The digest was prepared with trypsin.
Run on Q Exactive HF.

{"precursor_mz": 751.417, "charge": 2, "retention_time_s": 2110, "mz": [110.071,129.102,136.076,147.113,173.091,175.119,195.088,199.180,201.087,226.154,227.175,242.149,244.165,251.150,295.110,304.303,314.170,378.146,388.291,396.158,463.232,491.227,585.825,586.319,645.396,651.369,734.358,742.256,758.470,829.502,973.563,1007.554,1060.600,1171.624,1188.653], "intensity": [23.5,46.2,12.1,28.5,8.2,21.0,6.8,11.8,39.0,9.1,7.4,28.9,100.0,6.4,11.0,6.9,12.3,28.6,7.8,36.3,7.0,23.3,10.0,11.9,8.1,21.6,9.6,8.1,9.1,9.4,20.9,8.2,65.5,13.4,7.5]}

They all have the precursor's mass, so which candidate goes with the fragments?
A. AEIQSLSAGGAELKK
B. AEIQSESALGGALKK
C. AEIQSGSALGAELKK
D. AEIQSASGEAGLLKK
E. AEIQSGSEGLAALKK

Candidate C.

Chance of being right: 99%
Ion assignments:
mz,ion
129.10,y1-H2O
147.11,y1
173.09,a2
201.09,b2
242.15,internal-ALG
314.17,b3
388.29,y3
585.83,y12-H2O 2+
586.32,y12-NH3 2+
645.40,y6
651.37,y13 2+
758.47,y7
829.50,y8
973.56,y10
1060.60,y11
1171.62,y12-NH3
1188.65,y12